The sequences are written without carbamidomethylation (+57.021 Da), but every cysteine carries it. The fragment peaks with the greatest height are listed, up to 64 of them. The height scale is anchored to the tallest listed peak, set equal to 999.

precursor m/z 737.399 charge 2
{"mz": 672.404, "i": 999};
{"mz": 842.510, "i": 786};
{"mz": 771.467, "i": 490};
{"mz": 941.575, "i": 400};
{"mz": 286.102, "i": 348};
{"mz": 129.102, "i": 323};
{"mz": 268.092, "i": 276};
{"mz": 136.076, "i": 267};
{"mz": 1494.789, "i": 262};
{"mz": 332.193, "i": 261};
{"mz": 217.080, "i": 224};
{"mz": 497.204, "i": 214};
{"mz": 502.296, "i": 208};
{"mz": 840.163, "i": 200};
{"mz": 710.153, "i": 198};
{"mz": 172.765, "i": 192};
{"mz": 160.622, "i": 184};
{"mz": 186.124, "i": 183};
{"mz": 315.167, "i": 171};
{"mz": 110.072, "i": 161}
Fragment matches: 332.193: y3, 502.296: y4, 672.404: y6, 771.467: y7, 842.510: y8, 941.575: y9, 217.080: b2, 129.102: y1-H2O, 186.124: y2-H2O, 315.167: y3-NH3, 286.102: b3-H2O
Best match: DTSASAVAVGLK(+42.01)QGK, probability 99%
Molecular formula: C62H108N18O23
Monoisotopic mass: 1472.7835 Da
Share of listed intensity explained: 69%
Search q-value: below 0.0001
Protein match: Trifunctional enzyme subunit alpha, mitochondrial (HADHA, P40939)
Organism: Homo sapiens

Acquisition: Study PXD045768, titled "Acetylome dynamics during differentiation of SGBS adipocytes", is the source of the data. In terms of species, the sample is from Homo sapiens. Sample conditions: strain: SGBS; material: differentiating adipocytes (cells); treatment: adipogenic differentiation; extract: acetyl-lysine immunoaffinity enriched peptides. Peptides were generated by digestion with trypsin. Recorded on Q Exactive HF.